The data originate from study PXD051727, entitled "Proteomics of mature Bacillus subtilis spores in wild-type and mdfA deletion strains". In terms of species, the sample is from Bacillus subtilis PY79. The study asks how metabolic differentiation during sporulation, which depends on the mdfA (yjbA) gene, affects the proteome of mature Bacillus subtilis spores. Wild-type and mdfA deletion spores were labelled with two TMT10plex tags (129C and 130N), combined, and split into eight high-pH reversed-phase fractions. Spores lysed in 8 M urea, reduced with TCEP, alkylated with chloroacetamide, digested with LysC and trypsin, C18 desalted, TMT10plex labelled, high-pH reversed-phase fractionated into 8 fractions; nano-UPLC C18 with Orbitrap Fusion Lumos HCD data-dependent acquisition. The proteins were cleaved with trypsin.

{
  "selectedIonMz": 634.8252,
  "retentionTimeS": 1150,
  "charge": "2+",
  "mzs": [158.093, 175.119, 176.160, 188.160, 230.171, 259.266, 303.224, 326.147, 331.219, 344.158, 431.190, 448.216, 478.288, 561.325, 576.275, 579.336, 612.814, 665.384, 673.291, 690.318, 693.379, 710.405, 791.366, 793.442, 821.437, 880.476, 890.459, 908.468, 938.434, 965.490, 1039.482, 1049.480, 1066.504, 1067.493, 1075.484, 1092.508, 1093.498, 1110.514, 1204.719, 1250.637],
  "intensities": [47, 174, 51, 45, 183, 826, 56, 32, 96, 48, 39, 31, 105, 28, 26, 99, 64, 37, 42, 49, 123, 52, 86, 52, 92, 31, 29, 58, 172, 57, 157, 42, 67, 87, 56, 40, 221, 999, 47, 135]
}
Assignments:
- 175.119: y1+
- 448.216: y4+
- 576.275: y5+
- 690.318: y6+
- 791.366: y7+
- 938.434: y8+
- 331.219: b1+
- 478.288: b2+
- 579.336: b3+
- 693.379: b4+
- 821.437: b5+
- 908.468: b6+
- 965.490: b7+
- 158.093: y1-NH3+
- 344.158: y3-NH3+
- 431.190: y4-NH3+
- 673.291: y6-NH3+
- 561.325: b3-H2O+
- 890.459: b6-H2O+
- 303.224: a1+
- 665.384: a4+
- 793.442: a5+
- 880.476: a6+
- 230.171: intact tag
Best candidate: [+229.1629]-TFTNQSGER
Assignment confidence: confident
PTMs: a TMT 6/10/11-plex tag on the N-terminus
Elemental formula: C50[13C]4H86N15[15N]O19
Precursor mass error: -0.1 ppm
Matched intensity: 38%
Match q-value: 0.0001
Protein: Single-stranded DNA-binding protein A (ssbA, P37455)
Residues: 36-44
Species: Bacillus subtilis
Observed mass: 1267.636 Da
Order not fixed by the main ion series: none